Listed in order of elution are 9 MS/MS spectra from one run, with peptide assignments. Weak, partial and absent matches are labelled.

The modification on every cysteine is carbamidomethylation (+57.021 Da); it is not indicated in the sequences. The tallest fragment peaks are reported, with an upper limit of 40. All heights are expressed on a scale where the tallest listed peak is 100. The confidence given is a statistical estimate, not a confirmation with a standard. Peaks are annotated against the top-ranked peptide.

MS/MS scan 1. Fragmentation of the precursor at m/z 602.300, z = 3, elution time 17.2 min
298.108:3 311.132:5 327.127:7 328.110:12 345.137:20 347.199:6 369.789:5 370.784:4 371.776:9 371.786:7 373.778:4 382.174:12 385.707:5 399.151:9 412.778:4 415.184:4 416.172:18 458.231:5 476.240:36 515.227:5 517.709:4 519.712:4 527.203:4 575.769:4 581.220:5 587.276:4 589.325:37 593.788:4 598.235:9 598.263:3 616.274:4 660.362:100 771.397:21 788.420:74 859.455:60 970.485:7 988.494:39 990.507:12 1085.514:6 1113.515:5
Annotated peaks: no ion series assigned
First choice: unknown

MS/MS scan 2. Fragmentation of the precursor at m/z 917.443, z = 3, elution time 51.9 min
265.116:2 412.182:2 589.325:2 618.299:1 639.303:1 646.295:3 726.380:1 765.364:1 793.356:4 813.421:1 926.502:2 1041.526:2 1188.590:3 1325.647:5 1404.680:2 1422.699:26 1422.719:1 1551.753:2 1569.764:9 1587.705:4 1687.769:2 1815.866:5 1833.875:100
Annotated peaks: no ion series assigned
First choice: unknown

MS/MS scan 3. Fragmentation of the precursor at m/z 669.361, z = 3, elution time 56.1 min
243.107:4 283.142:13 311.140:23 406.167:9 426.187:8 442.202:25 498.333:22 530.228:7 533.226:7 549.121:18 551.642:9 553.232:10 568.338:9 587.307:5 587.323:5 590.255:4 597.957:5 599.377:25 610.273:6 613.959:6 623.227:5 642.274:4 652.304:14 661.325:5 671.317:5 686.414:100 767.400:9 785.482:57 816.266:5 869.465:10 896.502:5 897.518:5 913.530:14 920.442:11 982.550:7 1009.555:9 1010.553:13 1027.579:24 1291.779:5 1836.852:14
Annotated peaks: no ion series assigned
First choice: none found

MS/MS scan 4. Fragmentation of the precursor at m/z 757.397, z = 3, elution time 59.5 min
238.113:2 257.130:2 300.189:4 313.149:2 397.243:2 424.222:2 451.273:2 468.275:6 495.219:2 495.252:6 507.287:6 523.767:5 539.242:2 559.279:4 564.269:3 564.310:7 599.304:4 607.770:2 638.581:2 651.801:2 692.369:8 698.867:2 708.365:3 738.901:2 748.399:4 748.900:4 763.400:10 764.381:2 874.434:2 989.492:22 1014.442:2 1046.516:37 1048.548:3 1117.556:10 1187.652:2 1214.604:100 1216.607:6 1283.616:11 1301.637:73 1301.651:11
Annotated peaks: no ion series assigned
First choice: no peptide assigned

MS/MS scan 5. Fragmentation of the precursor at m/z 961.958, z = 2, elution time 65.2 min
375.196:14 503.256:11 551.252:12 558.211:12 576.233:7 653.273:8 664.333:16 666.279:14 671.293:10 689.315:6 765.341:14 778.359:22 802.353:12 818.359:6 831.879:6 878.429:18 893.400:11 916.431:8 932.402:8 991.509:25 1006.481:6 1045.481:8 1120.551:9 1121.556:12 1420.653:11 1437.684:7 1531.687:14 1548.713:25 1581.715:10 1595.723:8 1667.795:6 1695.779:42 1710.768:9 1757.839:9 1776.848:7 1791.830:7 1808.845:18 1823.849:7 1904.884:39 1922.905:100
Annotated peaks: no ion series assigned
First choice: none found

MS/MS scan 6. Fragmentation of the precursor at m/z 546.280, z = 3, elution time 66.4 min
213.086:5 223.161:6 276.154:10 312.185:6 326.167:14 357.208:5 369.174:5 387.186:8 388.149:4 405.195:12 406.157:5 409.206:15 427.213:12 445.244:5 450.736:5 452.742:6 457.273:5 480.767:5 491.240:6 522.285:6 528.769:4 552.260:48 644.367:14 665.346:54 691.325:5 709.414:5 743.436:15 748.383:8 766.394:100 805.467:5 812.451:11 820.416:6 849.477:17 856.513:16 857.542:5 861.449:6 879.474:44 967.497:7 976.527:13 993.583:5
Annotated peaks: no ion series assigned
First choice: no reliable match

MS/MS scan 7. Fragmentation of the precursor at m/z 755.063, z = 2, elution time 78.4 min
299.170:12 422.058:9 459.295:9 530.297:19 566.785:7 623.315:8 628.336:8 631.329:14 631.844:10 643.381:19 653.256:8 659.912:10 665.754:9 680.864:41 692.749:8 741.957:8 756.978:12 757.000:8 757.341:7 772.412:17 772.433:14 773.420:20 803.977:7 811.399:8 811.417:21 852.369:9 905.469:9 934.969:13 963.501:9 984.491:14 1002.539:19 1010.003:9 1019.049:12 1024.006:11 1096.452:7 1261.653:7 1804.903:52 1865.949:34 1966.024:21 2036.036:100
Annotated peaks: no ion series assigned
First choice: no peptide assigned

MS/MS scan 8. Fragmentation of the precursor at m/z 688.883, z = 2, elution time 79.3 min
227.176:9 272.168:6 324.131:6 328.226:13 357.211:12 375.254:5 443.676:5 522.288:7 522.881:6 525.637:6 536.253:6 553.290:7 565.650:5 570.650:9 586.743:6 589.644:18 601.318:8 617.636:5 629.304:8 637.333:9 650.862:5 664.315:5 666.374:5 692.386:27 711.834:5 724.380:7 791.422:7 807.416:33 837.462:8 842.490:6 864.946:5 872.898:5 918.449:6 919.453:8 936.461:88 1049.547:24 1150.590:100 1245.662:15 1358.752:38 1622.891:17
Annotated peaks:
807.416 y(6)
936.461 y(7) +E
1049.547 y(8) +L
1150.590 y(9) +T
227.176 b(2) +LI
328.226 b(3) +T
918.449 y(7)-H2O
1245.662 y(10)-H2O
First choice: LITLEWFEAVR
How sure: 20%
Close rivals: LITELWFEAVR - 10%; other - 70%
The order of two neighbouring residues is in doubt.

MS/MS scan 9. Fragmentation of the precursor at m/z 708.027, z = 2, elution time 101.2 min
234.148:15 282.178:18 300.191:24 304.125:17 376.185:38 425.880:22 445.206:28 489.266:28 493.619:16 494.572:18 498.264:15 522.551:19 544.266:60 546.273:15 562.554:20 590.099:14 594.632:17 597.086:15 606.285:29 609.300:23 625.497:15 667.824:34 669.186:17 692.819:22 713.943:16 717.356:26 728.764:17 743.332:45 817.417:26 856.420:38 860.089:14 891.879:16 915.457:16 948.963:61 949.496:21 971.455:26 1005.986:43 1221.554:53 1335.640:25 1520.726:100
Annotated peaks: no ion series assigned
First choice: unidentified

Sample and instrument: The biological material was derived from Bos taurus. Conditions of this sample: strain: Holstein (donor dams); material: pooled embryos; setting: developed in vivo; time: 8-12 cell stage. The protease here was trypsin. Acquisition was done on timsTOF Pro.